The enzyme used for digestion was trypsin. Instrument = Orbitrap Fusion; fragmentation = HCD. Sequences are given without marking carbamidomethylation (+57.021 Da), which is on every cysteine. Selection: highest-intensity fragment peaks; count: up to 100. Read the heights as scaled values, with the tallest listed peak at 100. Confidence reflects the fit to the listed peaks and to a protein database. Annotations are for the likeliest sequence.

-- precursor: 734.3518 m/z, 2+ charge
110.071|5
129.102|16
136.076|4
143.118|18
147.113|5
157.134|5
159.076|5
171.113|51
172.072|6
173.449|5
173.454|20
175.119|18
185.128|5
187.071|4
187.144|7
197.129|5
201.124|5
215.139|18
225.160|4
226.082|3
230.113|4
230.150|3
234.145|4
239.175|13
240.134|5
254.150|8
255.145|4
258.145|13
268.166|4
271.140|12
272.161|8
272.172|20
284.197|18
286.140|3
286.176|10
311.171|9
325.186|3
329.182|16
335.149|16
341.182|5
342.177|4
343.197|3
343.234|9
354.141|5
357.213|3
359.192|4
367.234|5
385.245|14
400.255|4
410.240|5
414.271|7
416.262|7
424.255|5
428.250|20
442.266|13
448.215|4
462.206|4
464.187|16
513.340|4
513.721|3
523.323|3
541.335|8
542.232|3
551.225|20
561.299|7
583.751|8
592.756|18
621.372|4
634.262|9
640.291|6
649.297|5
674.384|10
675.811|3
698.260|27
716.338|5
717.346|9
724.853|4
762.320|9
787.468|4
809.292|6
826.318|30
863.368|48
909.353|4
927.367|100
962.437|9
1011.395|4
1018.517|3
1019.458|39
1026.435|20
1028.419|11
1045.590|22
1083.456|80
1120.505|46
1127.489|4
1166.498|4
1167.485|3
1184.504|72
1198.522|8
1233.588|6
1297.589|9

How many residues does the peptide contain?
13 residues.

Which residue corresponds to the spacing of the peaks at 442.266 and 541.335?
With a residue mass of 99.068, valine (V) matches the gap of 99.069.

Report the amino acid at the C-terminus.
Arginine, i.e. R.

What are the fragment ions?
175.12 is y1; 335.15 is y2; 464.19 is y3; 551.23 is y4; 698.26 is y5; 826.32 is y6; 927.37 is y7; 1026.44 is y8; 513.72 is y8++; 1083.46 is y9; 542.23 is y9++; 1184.50 is y10; 592.76 is y10++; 1297.59 is y11; 649.30 is y11++; 171.11 is b2; 284.20 is b3; 385.25 is b4; 442.27 is b5; 541.34 is b6; 634.26 is y5-CH4SO; 762.32 is y6-CH4SO; 809.29 is y6-NH3; 863.37 is y7-CH4SO; 909.35 is y7-H2O; 962.44 is y8-CH4SO; 1019.46 is y9-CH4SO; 1120.51 is y10-CH4SO; 1166.50 is y10-H2O; 1167.49 is y10-NH3; 583.75 is y10-H2O++; 1233.59 is y11-CH4SO; 640.29 is y11-H2O++; 675.81 is y12-H2O++; 367.23 is b4-H2O; 424.26 is b5-H2O; 523.32 is b6-H2O; 143.12 is a2; 414.27 is a5; 513.34 is a6; 157.13 is internal AI-CO; 159.08 is internal TG; 185.13 is internal AI; 187.14 is internal IT-CO; 197.13 is internal IT-H2O; 201.12 is internal VT; 215.14 is internal IT; 230.11 is internal TQ; 240.13 is internal TGV-H2O; 254.15 is internal ITG-H2O; 258.15 is internal TGV; 268.17 is internal AIT-H2O; 272.16 is internal ITG; 286.18 is internal AIT; 311.17 is internal VTQ-H2O; 329.18 is internal VTQ; 343.20 is internal AITG; 359.19 is internal TGVT

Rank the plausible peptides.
{"VAITGVTQM[Oxidation]SECR": 0.99}

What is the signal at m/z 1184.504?
m/z 1184.504 is due to y10, that is, the last 10 residues (TGVTQMSECR), charge 1+.

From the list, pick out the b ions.
b2, b3, b4, b5 and b6.

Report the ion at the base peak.
Assignment for m/z 927.367: y7, i.e. the last 7 residues (TQMSECR), charge 1+.